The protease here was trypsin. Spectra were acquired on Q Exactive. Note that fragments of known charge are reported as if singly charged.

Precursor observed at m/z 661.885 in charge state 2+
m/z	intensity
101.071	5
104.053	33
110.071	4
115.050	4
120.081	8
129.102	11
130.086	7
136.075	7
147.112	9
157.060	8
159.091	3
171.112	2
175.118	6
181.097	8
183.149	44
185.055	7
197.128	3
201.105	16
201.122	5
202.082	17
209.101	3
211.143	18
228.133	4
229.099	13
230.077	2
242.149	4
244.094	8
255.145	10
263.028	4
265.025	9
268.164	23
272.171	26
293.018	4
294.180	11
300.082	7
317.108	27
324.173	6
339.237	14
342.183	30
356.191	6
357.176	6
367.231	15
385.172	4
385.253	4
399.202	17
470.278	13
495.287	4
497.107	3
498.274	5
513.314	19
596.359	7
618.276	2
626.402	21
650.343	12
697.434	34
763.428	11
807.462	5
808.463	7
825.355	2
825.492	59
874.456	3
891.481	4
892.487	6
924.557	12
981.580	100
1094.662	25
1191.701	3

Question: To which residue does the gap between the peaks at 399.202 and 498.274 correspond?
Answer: The gap equals 99.072 and corresponds to valine (V), which has a residue mass of 99.068.

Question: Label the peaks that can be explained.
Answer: 101.071 = Imm-Q | 104.053 = Imm-M | 171.112 = internal-IG | 175.118 = y1 | 183.149 = internal-PI-CO | 201.105 = a2 | 211.143 = internal-PI | 228.133 = internal-VQ | 229.099 = b2 | 242.149 = internal-ALG | 255.145 = y2-NH3 | 268.164 = internal-PIG | 272.171 = y2 | 324.173 = b3-H2O | 342.183 = b3 | 356.191 = internal-GVQA | 367.231 = internal-PIGV | 385.253 = y3 | 399.202 = b4 | 470.278 = a5 | 495.287 = internal-PIGVQ | 498.274 = b5 | 513.314 = y5 | 596.359 = y12²⁺ | 626.402 = y6 | 697.434 = y7 | 808.463 = y8-NH3 | 825.492 = y8 | 924.557 = y9 | 981.580 = y10 | 1094.662 = y11

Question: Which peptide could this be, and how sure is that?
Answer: {"MPIGVQALGAIPR": 0.99}